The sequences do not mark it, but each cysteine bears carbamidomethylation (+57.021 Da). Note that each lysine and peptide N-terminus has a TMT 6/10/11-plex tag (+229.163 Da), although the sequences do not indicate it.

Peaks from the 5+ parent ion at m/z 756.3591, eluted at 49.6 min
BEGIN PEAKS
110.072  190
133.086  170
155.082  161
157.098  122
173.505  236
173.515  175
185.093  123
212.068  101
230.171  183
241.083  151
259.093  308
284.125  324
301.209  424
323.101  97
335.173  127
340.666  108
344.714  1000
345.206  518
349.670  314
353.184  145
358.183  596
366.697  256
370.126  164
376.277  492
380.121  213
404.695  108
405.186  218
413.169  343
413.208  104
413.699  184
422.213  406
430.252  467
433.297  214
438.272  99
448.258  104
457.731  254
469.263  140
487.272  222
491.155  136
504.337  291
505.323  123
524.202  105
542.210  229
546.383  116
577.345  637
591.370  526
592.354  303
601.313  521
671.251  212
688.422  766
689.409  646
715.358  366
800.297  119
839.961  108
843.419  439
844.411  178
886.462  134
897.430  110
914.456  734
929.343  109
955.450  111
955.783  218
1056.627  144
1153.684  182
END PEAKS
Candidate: AEGNNQAPGEEEEEEEEATNTHPPASLPSQK
ID confidence: highly likely
Chemical formula: C151[13C]8H247N41[15N]2O63 | Explained intensity: 61% | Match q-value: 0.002 | Protein's organism: Homo sapiens | Measured neutral mass: 3776.759 Da | Stretches of unproven order: P8-H22, P24-L27
Interpreted peaks:
BEGIN PEAKS
110.072  190 (imm H)
133.086  170 (unknown)
155.082  161 (internal-PG)
157.098  122 (internal-PS-CO)
173.505  236 (unknown)
173.515  175 (unknown)
185.093  123 (internal-PS)
212.068  101 (unknown)
230.171  183 (tag ion)
241.083  151 (internal-EE-H2O)
259.093  308 (internal-EE)
284.125  324 (internal-PGE)
301.209  424 (b1)
323.101  97 (unknown)
335.173  127 (unknown)
340.666  108 (unknown)
344.714  1000 (y4++)
345.206  518 (unknown)
349.670  314 (unknown)
353.184  145 (internal-PPAS)
358.183  596 (unknown)
366.697  256 (unknown)
370.126  164 (unknown)
376.277  492 (y1)
380.121  213 (unknown)
404.695  108 (unknown)
405.186  218 (unknown)
413.169  343 (internal-PGEE)
413.208  104 (unknown)
413.699  184 (unknown)
422.213  406 (unknown)
430.252  467 (b2)
433.297  214 (unknown)
438.272  99 (unknown)
448.258  104 (unknown)
457.731  254 (unknown)
469.263  140 (b3-H2O)
487.272  222 (b3)
491.155  136 (unknown)
504.337  291 (y2)
505.323  123 (unknown)
524.202  105 (unknown)
542.210  229 (internal-PGEEE)
546.383  116 (unknown)
577.345  637 (y9++)
591.370  526 (y3)
592.354  303 (unknown)
601.313  521 (b4)
671.251  212 (internal-PGEEEE)
688.422  766 (y4)
689.409  646 (unknown)
715.358  366 (b5)
800.297  119 (unknown)
839.961  108 (unknown)
843.419  439 (b6)
844.411  178 (unknown)
886.462  134 (a7)
897.430  110 (b7-NH3)
914.456  734 (b7)
929.343  109 (unknown)
955.450  111 (y24+++)
955.783  218 (y24+++ 13C)
1056.627  144 (y8)
1153.684  182 (y9)
END PEAKS

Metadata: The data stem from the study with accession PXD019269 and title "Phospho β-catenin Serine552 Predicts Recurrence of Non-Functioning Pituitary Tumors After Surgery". The sample was taken from Homo sapiens. The sample: material: pituitary tumour tissue; clinical group: non-functioning pituitary tumour; extract: TiO2 phosphopeptide enrichment; tmt channels: non-invasive/non-recurrent (126), invasive (127, 129), recurrent (130); fraction: bRPLC fraction 5. The peptides come from proteins digested with trypsin. MS instrument: LTQ Orbitrap | fragmentation: HCD.